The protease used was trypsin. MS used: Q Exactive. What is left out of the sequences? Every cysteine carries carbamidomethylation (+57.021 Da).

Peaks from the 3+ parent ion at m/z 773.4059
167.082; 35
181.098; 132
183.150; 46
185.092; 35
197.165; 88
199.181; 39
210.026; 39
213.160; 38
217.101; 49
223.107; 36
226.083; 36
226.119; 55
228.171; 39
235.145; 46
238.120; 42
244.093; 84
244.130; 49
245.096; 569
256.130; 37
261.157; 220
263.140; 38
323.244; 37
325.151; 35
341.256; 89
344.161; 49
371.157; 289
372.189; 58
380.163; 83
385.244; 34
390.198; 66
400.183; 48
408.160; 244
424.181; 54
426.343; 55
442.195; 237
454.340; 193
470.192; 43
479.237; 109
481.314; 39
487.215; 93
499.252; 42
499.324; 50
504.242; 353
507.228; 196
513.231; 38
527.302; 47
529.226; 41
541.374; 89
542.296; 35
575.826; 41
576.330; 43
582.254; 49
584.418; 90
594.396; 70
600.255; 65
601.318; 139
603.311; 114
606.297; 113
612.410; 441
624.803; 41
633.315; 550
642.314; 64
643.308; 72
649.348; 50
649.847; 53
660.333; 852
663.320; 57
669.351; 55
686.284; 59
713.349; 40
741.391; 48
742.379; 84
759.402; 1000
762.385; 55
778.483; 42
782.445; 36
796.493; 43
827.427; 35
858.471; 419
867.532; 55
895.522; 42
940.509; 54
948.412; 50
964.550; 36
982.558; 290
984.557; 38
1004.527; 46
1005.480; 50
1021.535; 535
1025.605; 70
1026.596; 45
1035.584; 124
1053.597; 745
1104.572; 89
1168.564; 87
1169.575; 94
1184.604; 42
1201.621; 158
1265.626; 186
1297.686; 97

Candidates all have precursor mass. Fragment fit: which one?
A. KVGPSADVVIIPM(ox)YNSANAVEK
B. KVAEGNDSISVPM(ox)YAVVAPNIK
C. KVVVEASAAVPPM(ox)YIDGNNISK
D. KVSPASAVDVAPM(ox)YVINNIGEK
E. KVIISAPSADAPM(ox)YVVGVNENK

KVIISAPSADAPM(ox)YVVGVNENK, labeled E. Series b and y, matched ions: 2 for A, 1 for B, 1 for C, 1 for D and 24 for E.

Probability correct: 0.99
What each peak is: [(261.157, "y2"), (390.198, "y3"), (504.242, "y4"), (603.311, "y5"), (660.333, "y6"), (759.402, "y7"), (858.471, "y8"), (1021.535, "y9"), (1168.564, "y10"), (1265.626, "y11"), (633.315, "y11++"), (228.171, "b2"), (341.256, "b3"), (454.340, "b4"), (541.374, "b5"), (612.410, "b6"), (796.493, "b8"), (867.532, "b9"), (982.558, "b10"), (1053.597, "b11"), (527.302, "b11++"), (575.826, "b12++"), (1297.686, "b13"), (649.348, "b13++"), (244.130, "y2-NH3"), (372.189, "y3-H2O"), (487.215, "y4-NH3"), (643.308, "y6-NH3"), (741.391, "y7-H2O"), (742.379, "y7-NH3"), (1104.572, "y10-CH4SO"), (1201.621, "y11-CH4SO"), (601.318, "y11-CH4SO++"), (624.803, "y11-NH3++"), (323.244, "b3-H2O"), (594.396, "b6-H2O"), (778.483, "b8-H2O"), (964.550, "b10-H2O"), (1035.584, "b11-H2O"), (426.343, "a4"), (584.418, "a6"), (1025.605, "a11"), (167.082, "int(PS-H2O)"), (185.092, "int(PS)"), (213.160, "int(VI)"), (217.101, "int(PM(ox)-CO)"), (226.083, "int(NE-H2O)"), (235.145, "int(YV-CO)"), (238.120, "int(SAP-H2O)"), (244.093, "int(NE)"), (245.096, "int(PM(ox))"), (256.130, "int(SAP)"), (263.140, "int(YV)"), (371.157, "int(PSAD)"), (385.244, "int(IISA)"), (400.183, "int(GVNE)"), (408.160, "int(PM(ox)Y)"), (442.195, "int(PSADA)"), (507.228, "int(PM(ox)YV)"), (606.297, "int(PM(ox)YVV)"), (663.320, "int(PM(ox)YVVG)"), (576.330, "b12++ isotope"), (649.847, "b13++ isotope"), (1169.575, "y10 isotope")]